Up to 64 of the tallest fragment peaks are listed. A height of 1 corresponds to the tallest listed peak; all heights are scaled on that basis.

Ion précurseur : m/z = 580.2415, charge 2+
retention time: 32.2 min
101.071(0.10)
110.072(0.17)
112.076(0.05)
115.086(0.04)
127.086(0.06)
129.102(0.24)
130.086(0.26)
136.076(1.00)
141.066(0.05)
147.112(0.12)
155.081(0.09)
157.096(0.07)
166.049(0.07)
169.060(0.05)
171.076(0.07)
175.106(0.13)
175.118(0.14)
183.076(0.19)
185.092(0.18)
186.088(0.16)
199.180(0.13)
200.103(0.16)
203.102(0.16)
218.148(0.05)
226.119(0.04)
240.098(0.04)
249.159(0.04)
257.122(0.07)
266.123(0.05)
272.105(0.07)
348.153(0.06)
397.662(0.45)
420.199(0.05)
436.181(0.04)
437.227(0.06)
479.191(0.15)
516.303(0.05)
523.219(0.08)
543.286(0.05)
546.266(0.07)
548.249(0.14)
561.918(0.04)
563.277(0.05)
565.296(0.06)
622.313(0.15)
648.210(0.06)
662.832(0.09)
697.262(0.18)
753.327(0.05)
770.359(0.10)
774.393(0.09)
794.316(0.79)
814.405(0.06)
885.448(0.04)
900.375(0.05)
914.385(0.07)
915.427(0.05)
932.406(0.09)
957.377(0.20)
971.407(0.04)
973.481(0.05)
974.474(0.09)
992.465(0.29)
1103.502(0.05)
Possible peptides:
- TTYPC(+71.04)SC(+57.02)EK - very likely
Modifications: propionamide on C5 and carbamidomethylation on C7 | Calculated mass: 1158.4685 Da | Bonds covered: 6 of 8 | Protein: CD82 antigen (Cd82, P40237) | Location: 170-178 | Residues whose order the peaks leave open: C7-E8
Peaks accounted for: 129.102 is y1-H2O, 130.086 is y1-NH3, 136.076 is Y immonium, 147.112 is y1, 175.106 is a2, 185.092 is b2-H2O, 203.102 is b2, 272.105 is int(PC(+71.04)), 348.153 is b3-H2O, 397.662 is y6^2, 436.181 is y3, 479.191 is y7^2, 523.219 is y4, 648.210 is int(PC(+71.04)SC(+57.02)E), 697.262 is y5, 794.316 is y6, 957.377 is y7

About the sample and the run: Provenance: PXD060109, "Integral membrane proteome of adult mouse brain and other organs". The sample was prepared from Mus musculus. Label-free quantitative proteomics of integral membrane fractions from brain and other organs of adult wild-type mice, used to compare the abundance of calcium transport systems (PMCA, NCX, SERCA) across tissues. There is one run per tissue. Sample conditions: genotype: wild type; material: intestine; extract: integral membrane fraction (carbonate-extracted); time: adult. Digestion of the proteins employed trypsin.